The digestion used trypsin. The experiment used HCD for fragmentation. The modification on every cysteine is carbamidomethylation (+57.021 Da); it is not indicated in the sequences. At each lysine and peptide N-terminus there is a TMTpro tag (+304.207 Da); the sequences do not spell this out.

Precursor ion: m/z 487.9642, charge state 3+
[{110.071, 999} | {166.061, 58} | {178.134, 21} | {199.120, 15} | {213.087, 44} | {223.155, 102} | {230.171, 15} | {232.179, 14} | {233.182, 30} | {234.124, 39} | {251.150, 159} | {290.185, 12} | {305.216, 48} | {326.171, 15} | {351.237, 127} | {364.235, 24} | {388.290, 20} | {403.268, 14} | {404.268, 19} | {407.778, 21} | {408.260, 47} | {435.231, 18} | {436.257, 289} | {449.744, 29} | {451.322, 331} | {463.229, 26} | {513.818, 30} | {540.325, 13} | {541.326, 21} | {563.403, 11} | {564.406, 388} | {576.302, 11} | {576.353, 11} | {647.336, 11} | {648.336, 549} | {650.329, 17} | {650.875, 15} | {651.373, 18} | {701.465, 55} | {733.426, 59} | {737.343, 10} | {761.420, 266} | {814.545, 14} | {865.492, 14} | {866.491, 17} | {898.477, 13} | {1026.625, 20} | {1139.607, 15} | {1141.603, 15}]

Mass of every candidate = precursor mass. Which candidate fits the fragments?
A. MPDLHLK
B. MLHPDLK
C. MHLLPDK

Candidate A. b and y ion matches: 13 for A, 7 for B and 4 for C.

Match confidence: high, 99%
Fragment assignments: 451.322 (y1); 564.406 (y2); 701.465 (y3); 351.237 (y3^2); 814.545 (y4); 407.778 (y4^2); 1026.625 (y6); 513.818 (y6^2); 436.257 (b1); 648.336 (b3); 761.420 (b4); 898.477 (b5); 449.744 (b5^2); 408.260 (a1); 733.426 (a4); 213.087 (internal PD); 223.155 (internal LH-28); 251.150 (internal LH); 326.171 (internal PDL); 364.235 (internal LHL); 463.229 (internal PDLH); 110.071 (imm(H)); 305.216 (tag ion)